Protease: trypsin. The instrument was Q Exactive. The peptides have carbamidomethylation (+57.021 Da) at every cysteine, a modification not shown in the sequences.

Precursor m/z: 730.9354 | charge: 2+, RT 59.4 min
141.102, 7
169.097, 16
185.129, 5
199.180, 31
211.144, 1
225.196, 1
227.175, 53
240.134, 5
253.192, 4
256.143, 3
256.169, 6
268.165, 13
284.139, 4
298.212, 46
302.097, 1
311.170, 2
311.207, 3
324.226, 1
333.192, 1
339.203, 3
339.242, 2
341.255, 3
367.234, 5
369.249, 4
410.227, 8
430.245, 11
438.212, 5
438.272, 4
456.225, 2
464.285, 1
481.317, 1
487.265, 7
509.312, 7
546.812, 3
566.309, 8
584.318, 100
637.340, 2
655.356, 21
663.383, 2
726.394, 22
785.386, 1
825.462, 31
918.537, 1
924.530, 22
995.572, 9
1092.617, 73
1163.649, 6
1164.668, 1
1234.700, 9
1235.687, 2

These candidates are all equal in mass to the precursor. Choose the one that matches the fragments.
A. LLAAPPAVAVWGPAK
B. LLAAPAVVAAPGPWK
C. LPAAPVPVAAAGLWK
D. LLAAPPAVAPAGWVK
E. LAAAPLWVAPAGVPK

B, i.e. LLAAPAVVAAPGPWK. Matching b and y ions: 8 for A, 16 for B, 2 for C, 8 for D and 3 for E.

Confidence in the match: high, 99%
Peaks accounted for: 141.10 is int. AP-CO, 169.10 is int. AP, 185.13 is int. LA, 199.18 is a2, 227.18 is b2, 240.13 is int. AAP, 256.14 is int. PW-CO, 268.17 is int. PAV, 284.14 is int. PW, 298.21 is b3, 311.17 is int. AAPA, 333.19 is y2, 339.20 is int. APAV, 341.26 is a4, 367.23 is int. PAVV, 369.25 is b4, 430.25 is y3, 438.21 is int. PGPW, 438.27 is int. PAVVA, 487.27 is y4, 509.31 is int. PAVVAA, 546.81 is y11++, 584.32 is y5, 655.36 is y6, 726.39 is y7, 825.46 is y8, 924.53 is y9, 995.57 is y10, 1092.62 is y11, 1163.65 is y12, 1234.70 is y13